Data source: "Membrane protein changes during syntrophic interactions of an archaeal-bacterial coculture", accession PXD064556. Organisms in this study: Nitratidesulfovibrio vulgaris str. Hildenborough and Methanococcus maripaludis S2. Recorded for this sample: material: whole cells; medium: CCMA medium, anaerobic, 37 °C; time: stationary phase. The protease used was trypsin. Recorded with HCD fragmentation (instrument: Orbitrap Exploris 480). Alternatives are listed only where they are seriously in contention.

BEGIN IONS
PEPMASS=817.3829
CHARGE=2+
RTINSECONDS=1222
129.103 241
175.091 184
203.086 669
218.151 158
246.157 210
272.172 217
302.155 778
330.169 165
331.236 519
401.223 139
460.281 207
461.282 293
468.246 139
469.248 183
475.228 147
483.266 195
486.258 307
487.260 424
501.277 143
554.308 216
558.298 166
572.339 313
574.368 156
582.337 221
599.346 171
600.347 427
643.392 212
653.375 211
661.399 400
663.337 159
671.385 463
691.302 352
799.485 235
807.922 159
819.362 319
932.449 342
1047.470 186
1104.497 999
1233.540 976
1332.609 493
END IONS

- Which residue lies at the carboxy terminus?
  Arginine (R)

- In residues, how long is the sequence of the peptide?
  It has 15 residues.

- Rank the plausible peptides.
  MAVVEGDLQTDNDAR
Confidence: firm, 99%

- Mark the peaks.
  175.09 [a2], 203.09 [b2], 246.16 [y2], 302.16 [b3], 401.22 [b4], 475.23 [y4], 691.30 [y6], 819.36 [y7], 932.45 [y8], 1047.47 [y9], 1104.50 [y10], 1233.54 [y11], 1332.61 [y12]

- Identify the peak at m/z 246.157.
  The ion y2 gives the peak at m/z 246.157; it corresponds to the last 2 residues (AR), charge 1+.

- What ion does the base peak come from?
  m/z 1104.497 is y10: the last 10 residues (GDLQTDNDAR), charge 1+.

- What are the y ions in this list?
  y2, y4, y6, y7, y8, y9, y10, y11 and y12.